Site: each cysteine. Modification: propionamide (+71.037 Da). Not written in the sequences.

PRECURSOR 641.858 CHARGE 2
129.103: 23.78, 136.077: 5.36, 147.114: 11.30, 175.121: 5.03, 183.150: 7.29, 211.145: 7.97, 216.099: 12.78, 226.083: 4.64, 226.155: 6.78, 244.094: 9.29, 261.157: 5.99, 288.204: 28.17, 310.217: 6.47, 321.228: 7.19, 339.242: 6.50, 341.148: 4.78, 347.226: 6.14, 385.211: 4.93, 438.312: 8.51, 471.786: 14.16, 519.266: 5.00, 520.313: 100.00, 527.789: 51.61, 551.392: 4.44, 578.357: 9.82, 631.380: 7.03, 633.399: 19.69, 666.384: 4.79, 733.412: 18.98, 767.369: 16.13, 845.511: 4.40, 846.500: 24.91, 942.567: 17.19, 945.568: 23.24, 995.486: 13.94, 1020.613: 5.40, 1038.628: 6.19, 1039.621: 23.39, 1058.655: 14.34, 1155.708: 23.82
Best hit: NEPPTIAVSINK (0.99)
Intensity explained: 41%; Cleavages seen: 6 of 11; Precursor neutral mass: 1281.701 Da; Cleavage: one end was not made by the enzyme; Order not fixed by the main ion series: N1-E2, T5-I6, A7-I10
Peak assignments: 129.103 y1-H2O | 147.114 y1 | 216.099 a2 | 226.083 b2-H2O | 244.094 b2 | 261.157 y2 | 341.148 b3 | 471.786 y9 2+ | 520.313 y10 2+ | 631.380 y6 | 845.511 y8 | 942.567 y9 | 1039.621 y10

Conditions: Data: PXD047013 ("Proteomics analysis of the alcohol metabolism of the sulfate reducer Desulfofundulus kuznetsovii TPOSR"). Source organism: Desulfofundulus sp. TPOSR. The sample: strain: TPOSR (DSM 110707); genome: GCF_011393055.1; material: cells; treatment: lactate (20 mM) as electron donor; time: mid-exponential phase. Cleaved with trypsin. Mass spectrometer Orbitrap Exploris 480, fragmentation HCD.